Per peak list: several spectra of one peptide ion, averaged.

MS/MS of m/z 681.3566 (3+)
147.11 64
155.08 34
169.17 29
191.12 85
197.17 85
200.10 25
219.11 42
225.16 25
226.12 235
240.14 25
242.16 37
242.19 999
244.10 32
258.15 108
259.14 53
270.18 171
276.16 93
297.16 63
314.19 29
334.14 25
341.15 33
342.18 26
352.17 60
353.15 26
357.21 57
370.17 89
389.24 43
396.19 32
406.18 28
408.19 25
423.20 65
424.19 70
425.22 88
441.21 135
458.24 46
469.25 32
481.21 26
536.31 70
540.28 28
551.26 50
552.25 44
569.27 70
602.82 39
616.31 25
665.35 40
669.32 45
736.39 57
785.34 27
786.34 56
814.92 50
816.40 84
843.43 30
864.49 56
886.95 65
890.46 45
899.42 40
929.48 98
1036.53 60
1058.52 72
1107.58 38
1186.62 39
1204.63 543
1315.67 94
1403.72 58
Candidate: (+57.02)-VLSGPQAQPAGDKAEFIEK
Match confidence: 0.99
Elemental formula: C90H144N24O30 | Intensity explained: 68% | Backbone bonds with an ion: 14 of 18 | From protein: 6-phosphogluconate dehydrogenase, decarboxylating (gnd, P00350) | Species: Escherichia coli
Fragment matches:
242.19 → a2+
1204.63 → y11+
226.12 → internal PQ
270.18 → b2+
258.15 → y2-H2O+
1315.67 → y12-NH3+
276.16 → y2+
370.17 → internal SGPQ
425.22 → internal PQAQ
536.31 → y4+
886.95 → y17++
147.11 → y1+
297.16 → internal PQA
1036.53 → y9+
1403.72 → y13+
357.21 → b3+
736.39 → y6+
864.49 → y7+
814.92 → y15++
389.24 → y3+
665.35 → y5+
602.82 → y11++
1186.62 → y11-H2O+
1107.58 → y10+
155.08 → internal GP
341.15 → internal PAGD
244.10 → internal AGD
469.25 → internal PAGDK
843.43 → y16++
540.28 → internal PAGDKA
200.10 → internal QA

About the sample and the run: Sample source (organism): Escherichia coli. Fragmented using HCD.